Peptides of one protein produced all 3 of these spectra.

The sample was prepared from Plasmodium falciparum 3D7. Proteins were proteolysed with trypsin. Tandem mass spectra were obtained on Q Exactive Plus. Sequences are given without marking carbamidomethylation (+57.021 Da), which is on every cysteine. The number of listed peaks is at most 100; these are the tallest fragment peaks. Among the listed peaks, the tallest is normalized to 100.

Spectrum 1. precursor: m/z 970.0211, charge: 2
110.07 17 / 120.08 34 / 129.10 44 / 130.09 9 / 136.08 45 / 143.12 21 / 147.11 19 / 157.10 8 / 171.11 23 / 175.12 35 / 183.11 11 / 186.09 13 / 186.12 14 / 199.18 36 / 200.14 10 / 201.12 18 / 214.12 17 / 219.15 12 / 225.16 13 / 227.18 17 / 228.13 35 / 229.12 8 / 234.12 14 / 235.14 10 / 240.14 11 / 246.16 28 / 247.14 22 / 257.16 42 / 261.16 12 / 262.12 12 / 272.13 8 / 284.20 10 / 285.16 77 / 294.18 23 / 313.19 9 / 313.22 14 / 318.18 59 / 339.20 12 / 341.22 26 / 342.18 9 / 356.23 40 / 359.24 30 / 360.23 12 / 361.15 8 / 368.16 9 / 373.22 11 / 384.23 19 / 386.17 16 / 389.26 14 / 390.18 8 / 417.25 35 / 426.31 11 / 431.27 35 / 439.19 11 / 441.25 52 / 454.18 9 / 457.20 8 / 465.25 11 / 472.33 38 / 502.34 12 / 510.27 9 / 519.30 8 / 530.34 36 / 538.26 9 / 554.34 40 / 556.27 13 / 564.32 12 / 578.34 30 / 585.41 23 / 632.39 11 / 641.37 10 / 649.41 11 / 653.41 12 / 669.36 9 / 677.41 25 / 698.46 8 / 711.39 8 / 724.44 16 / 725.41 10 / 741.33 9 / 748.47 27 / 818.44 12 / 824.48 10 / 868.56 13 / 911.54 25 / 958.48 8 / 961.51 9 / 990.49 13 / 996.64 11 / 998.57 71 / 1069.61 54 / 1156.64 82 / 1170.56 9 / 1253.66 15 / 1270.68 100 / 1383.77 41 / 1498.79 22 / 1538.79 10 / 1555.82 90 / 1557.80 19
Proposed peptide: VAGGVGDLNSASYYILLAR, 99%
Peaks accounted for: y11 at 1270.68; y14 at 1555.82; y10 at 1156.64; b4 at 285.16; y8 at 998.57; y9 at 1069.61; b6 at 441.25; Y immonium at 136.08; internal-GV-CO at 129.10; a4 at 257.16; y12 at 1383.77; a5 at 356.23; y4 at 472.33; internal-IL-CO at 199.18; b3 at 228.13; y1 at 175.12; y3 at 359.24; y2 at 246.16; y6 at 748.47; y7 at 911.54; b2 at 171.11; y5 at 585.41; y13 at 1498.79; a2 at 143.12; b5 at 384.23; internal-DL-CO at 201.12; internal-GGV at 214.12; internal-IL at 227.18; y11-NH3 at 1253.66; b7 at 556.27; internal-AGG at 186.09; y14-NH3 at 1538.79; a3 at 200.14; b8 at 669.36; parent-NH3(2+) at 961.51; b7-H2O at 538.26; internal-VGD at 272.13; internal-GV at 157.10; internal-DL at 229.12

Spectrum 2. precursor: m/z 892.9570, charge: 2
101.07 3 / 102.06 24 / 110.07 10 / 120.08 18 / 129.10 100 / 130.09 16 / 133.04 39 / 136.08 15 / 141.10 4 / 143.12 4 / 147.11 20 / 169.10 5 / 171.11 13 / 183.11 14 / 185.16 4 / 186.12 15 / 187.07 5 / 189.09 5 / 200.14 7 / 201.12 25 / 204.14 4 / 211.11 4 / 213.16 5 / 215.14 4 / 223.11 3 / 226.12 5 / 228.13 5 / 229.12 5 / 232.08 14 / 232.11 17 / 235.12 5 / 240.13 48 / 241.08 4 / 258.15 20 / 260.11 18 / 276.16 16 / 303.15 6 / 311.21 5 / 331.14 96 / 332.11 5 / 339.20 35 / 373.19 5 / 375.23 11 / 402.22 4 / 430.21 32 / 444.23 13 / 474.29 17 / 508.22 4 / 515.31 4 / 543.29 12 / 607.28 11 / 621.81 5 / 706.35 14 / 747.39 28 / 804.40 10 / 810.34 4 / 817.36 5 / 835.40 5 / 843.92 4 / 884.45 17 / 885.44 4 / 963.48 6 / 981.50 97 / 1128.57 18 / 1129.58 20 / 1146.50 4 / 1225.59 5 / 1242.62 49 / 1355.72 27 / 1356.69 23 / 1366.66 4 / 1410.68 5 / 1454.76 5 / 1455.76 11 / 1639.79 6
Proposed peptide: VACVINFPHGTDVVEK, 99%
Peaks accounted for: y1-H2O at 129.10; y9 at 981.50; b3 at 331.14; y11 at 1242.62; C(cam) immonium at 133.04; b4 at 430.21; y7 at 747.39; y12 at 1355.72; internal-VE-CO at 201.12; E immonium at 102.06; y2-H2O at 258.15; y1 at 147.11; y10 iso1 at 1129.58; y10 at 1128.57; F immonium at 120.08; internal-CV at 260.11; internal-CV-CO at 232.11; y8 at 884.45; y4 at 474.29; y2 at 276.16; y1-NH3 at 130.09; internal-AC at 232.08; internal-ACVI at 444.23; b2 at 171.11; b5 at 543.29; internal-PHGTDV at 607.28; y3 at 375.23; b7 at 804.40; H immonium at 110.07; internal-IN-CO at 200.14; a3 at 303.15; y9-H2O at 963.48; internal-CVI at 373.19; internal-IN at 228.13; y11-NH3 at 1225.59; internal-PH at 235.12; internal-VE at 229.12; internal-VI at 213.16; y11(2+) at 621.81; b13 at 1410.68; y13 at 1454.76; a4 at 402.22; internal-PHGTD at 508.22; internal-VI-CO at 185.16; internal-VE-H2O at 211.11; a5 at 515.31; a2 at 143.12

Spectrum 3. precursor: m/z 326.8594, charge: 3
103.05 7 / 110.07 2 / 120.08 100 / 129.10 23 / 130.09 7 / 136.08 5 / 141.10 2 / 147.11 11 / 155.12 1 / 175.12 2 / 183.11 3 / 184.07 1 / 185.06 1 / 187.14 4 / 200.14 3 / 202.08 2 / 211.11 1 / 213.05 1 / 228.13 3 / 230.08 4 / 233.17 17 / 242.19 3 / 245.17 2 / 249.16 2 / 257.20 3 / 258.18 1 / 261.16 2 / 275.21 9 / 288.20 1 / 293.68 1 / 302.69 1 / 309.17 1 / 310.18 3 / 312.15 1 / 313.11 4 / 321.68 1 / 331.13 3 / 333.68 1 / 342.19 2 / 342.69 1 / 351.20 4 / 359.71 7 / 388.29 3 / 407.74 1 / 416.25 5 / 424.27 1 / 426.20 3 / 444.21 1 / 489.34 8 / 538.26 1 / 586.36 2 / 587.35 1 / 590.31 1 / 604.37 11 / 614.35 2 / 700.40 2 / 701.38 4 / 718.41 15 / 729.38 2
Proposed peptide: FINDTIKK, 99%
Peaks accounted for: F immonium at 120.08; y1-H2O at 129.10; a2 at 233.17; y6 at 718.41; y1 at 147.11; y5 at 604.37; y2 at 275.21; y4 at 489.34; y1-NH3 at 130.09; y6(2+) at 359.71; y7(2+) at 416.25; internal-ND at 230.08; y6-NH3 at 701.38; internal-NDT-H2O at 313.11; y6-NH3(2+) at 351.20; internal-IN-CO at 200.14; y3 at 388.29; internal-IN at 228.13; internal-IK at 242.19; y2-H2O at 257.20; internal-NDT at 331.13; b2 at 261.16; y5-H2O at 586.36; internal-ND-CO at 202.08; y4(2+) at 245.17; y6-H2O at 700.40; internal-INDT at 444.21; y5(2+) at 302.69; y2-NH3 at 258.18; y5-H2O(2+) at 293.68; y7-NH3(2+) at 407.74

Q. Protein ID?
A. Deoxyribose-phosphate aldolase, putative (PF3D7_1021600, Q8IJI7).

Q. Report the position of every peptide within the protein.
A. FINDTIKK (57-64), VACVINFPHGTDVVEK (73-88), VAGGVGDLNSASYYILLAR (211-229).

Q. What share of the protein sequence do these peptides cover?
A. 43 of the 263 residues, or 16%.